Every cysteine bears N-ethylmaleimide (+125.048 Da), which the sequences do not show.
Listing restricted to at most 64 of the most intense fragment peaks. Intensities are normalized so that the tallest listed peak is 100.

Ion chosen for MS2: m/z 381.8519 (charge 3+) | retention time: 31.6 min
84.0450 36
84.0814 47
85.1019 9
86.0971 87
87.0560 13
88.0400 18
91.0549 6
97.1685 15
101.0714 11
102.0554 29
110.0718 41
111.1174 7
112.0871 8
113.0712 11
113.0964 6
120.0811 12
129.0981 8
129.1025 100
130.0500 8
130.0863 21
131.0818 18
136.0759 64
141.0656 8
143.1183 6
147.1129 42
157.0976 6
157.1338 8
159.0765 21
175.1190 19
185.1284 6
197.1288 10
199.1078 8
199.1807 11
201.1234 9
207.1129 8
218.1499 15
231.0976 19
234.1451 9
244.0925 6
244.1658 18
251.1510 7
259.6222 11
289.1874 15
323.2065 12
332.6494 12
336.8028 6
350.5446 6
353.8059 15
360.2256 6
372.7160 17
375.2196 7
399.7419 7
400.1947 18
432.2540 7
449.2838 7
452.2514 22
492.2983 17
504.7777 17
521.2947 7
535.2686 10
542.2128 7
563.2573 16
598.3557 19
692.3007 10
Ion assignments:
147.1129  y1 +K
218.1499  y2 +A
289.1874  y3 +A
452.2514  y4 +Y
400.1947  b3 +DRQ
563.2573  b4 +Y
692.3007  b5 +E
129.1025  y1-H2O
130.0863  y1-NH3
201.1234  y2-NH3
88.0400  a1
84.0450  imm. E-H2O
84.0814  imm. K-NH3
101.0714  imm. Q
102.0554  imm. E
112.0871  imm. R-NH3
136.0759  imm. Y
Interpretation: DRQYEYAAK 99%
Elemental formula: C50H74N14O17
Calculated mass: 1142.5356 Da
Precursor mass error: -1.5 ppm
Explained intensity: 45%
Cleavages seen: 6 of 8
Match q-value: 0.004
Source protein: Nuclear pore complex protein Nup133 (Nup133, Q9VCW3)
Residues the ladder does not order: D1-Q3

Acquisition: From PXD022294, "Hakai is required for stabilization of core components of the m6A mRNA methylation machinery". The sample material stems from Drosophila melanogaster. Sample details: strain: S2R+; material: cells; genotype: control knockdown (lacZ dsRNA). Proteolysis: trypsin. Acquired on Q Exactive Plus with HCD.